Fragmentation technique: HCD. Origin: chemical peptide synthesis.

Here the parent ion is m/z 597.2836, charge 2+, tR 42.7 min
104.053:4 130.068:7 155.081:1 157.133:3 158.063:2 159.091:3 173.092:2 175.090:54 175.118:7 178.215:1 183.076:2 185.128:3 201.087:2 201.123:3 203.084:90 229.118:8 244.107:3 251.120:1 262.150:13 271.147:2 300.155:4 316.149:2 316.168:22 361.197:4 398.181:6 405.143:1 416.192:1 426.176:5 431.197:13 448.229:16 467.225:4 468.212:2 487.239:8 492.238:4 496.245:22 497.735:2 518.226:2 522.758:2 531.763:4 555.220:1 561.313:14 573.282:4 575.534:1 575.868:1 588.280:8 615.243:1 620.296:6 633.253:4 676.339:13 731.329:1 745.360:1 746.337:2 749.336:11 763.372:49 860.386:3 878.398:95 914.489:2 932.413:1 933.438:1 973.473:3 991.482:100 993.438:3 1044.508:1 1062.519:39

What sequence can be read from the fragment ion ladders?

For the precursor at m/z 597.2836 in charge state 2+, the neutral mass is 1192.553 Da.

y series (read from the C-terminus; start 19.018, water plus a proton):
y1 175.118: +156.100 = R
y2 262.150: +87.032 = S
y3 448.229: +186.079 = W
y4 561.313: +113.084 = L/I
y5 676.339: +115.026 = D
y6 763.372: +87.033 = S
y7 878.398: +115.026 = D
y8 991.482: +113.084 = L/I
y9 1062.519: +71.037 = A
MH+ exceeds the last y ion by 131.04, corresponding to M

From a start of one proton (1.007), the b ions read from the N-terminal end:
b2 203.084: +202.077 = perhaps A + M, or D + S, or T + T (order unknown)
b3 316.168: +113.084 = L/I
b4 431.197: +115.029 = D
b5 518.226: +87.029 = S
b6 633.253: +115.027 = D
b7 746.337: +113.084 = L/I
b8 932.413: +186.076 = W
What is left from the last b ion to MH+ less water: 243.14 = perhaps D + K, or R + S (order unknown)

matched_peptide = MALDSDLWSR; calculated_mass = 1192.555 Da. The ladders do not distinguish L from I.

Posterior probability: 99%
Interpreted peaks:
104.053 imm M
157.133 int(AL-CO)
159.091 imm W
175.090 a2
175.118 y1
185.128 int(AL)
201.123 int(LD-CO)
203.084 b2
229.118 int(LD)
262.150 y2
300.155 int(ALD)
316.149 int(LDS)
316.168 b3
431.197 b4
448.229 y3
487.239 y8-H2O++
496.245 y8++
518.226 b5
522.758 y9-H2O++
531.763 y9++
561.313 y4
588.280 precursor-H2O++
615.243 b6-H2O
633.253 b6
676.339 y5
745.360 y6-H2O
746.337 b7
763.372 y6
860.386 y7-H2O
878.398 y7
932.413 b8
973.473 y8-H2O
991.482 y8
1044.508 y9-H2O
1062.519 y9